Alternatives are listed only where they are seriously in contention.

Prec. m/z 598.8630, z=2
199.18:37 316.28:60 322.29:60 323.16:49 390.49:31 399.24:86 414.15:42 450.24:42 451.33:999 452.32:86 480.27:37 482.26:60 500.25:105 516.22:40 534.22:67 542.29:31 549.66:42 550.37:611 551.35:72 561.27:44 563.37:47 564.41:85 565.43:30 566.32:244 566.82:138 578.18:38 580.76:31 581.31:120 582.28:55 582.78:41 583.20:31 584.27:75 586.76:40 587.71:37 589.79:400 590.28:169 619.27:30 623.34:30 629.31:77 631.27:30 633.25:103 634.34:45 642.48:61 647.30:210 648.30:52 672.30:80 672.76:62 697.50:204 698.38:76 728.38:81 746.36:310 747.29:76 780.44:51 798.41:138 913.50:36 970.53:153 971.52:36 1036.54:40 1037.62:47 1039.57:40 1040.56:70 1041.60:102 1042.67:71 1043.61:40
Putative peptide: IIGDTFVK[+304.2071]
How sure: 0.99
Monoisotopic mass: 1195.7137 Da | Intensity explained: 61% | Bond coverage: 7 of 7 | From protein: GMP synthase [glutamine-hydrolyzing] (GMPS, P49915) | Residues: 339-346 | Organism: Homo sapiens | Observed mass: 1195.711 Da | Residues the ladder does not order: none
Ion assignments: 451.33 [y1+], 550.37 [y2+], 589.79 [precursor-H2O++], 746.36 [b7+], 647.30 [b6+], 697.50 [y3+], 970.53 [y6+], 798.41 [y4+], 500.25 [b5+], 452.32 [y1+ isotope], 399.24 [b4+], 728.38 [b7-H2O+], 629.31 [b6-H2O+], 698.38 [y3+ isotope], 747.29 [b7+ isotope], 551.35 [y2+ isotope], 482.26 [b5-H2O+], 648.30 [b6+ isotope], 780.44 [y4-H2O+], 199.18 [a2+], 913.50 [y5+], 971.52 [y6+ isotope], 542.29 [y7++]

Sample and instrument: Sample from Homo sapiens. Conditions of this sample: strain: Ramos; material: cells; extract: streptavidin enrichment of probe-labelled proteins (protein-directed ABPP); method: TMT multiplex, MS3, Orbitrap; multiplexed conditions: DMSO or competitors FWG-1A, FWG-1B, FWG-2A, FWG-2B (50 µM, 3 h) followed by alkyne probes FWG-3A, FWG-3B, FWG-4A, FWG-4B (10 µM, 1 h); fraction: 07. Proteolysis was carried out with trypsin. Acquired with CID fragmentation. Fragments were measured at unit resolution, so match them within 0.5 m/z.